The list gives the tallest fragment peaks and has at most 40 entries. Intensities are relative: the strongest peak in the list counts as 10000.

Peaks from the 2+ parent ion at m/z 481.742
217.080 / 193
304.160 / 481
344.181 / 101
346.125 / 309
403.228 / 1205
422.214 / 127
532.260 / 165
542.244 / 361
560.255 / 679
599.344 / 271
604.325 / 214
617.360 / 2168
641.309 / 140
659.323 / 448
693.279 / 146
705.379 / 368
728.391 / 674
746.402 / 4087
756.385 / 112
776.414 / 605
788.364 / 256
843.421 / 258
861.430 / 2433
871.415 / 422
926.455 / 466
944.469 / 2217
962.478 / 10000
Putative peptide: TDEK[+86.0368]VER (90%)
Matched intensity: 84% | Bonds covered: 6 of 6 | From protein: Microsomal glutathione S-transferase 1 (Mgst1, Q91VS7) | Residues: 65-71 | Neutral mass: 961.469 Da | Order not fixed by the main ion series: none
Marked peaks: 304.16 y2; 403.23 y3; 617.36 y4; 746.40 y5; 861.43 y6; 217.08 b2; 346.13 b3; 560.26 b4; 659.32 b5; 788.36 b6; 599.34 y4-H2O; 728.39 y5-H2O; 843.42 y6-H2O; 422.21 y6-H2O²⁺; 542.24 b4-H2O; 641.31 b5-H2O; 532.26 a4; 962.48 precursor; 344.18 internal EK[+86.0368]

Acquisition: Sample source (organism): Mus musculus. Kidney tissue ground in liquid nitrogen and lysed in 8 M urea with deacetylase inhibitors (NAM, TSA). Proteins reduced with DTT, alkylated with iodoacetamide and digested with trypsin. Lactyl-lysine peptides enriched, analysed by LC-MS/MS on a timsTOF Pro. Sample details: material: kidney. Digest: trypsin. The instrument used was timsTOF Pro. Fragment peaks have been charge-reduced to 1+ wherever their charge could be determined.